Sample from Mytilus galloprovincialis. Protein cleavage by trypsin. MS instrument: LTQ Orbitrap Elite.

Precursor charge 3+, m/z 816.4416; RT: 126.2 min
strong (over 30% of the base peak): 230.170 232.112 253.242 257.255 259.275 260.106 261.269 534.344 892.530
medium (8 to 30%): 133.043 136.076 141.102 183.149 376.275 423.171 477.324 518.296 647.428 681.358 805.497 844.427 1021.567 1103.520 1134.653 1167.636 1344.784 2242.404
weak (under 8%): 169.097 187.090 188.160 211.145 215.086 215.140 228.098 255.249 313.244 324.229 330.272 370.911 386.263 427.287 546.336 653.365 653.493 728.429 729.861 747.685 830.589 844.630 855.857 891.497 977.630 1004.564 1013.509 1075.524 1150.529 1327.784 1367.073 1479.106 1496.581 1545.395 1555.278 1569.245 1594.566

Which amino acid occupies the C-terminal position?
K = lysine.

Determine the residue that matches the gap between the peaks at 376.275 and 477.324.
The separation is 101.049, consistent with threonine (T) at residue mass 101.048.

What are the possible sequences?
C(+57.02)VYYC(+57.02)K(+229.16)PLLESGTLGTK(+229.16) (0.99)

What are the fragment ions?
376.275,y1
477.324,y2
534.344,y3
647.428,y4
805.497,y6
892.530,y7
1021.567,y8
1134.653,y9
1344.784,y11
260.106,b2
423.171,b3
1103.520,b6
133.043,a1
232.112,a2
1075.524,a6
183.149,int(PL-CO)
211.145,int(PL)
215.140,int(TL)
324.229,int(PLL)
518.296,int(C(+57.02)K(+229.16))
681.358,int(YC(+57.02)K(+229.16))
728.429,int(C(+57.02)K(+229.16)PL)
136.076,imm(Y)
230.170,whole tag

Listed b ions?
b2, b3 and b6.

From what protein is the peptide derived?
E1 ubiquitin-activating enzyme (MGAL_10B049942, A0A8B6GA17), residues 577 to 593.

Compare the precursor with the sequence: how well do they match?
The calculated value is m/z 816.4408, and the resulting error is +1.0 ppm.

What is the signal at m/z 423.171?
The identity of the m/z 423.171 peak is b3: the first 3 residues (CVY), charge 1+.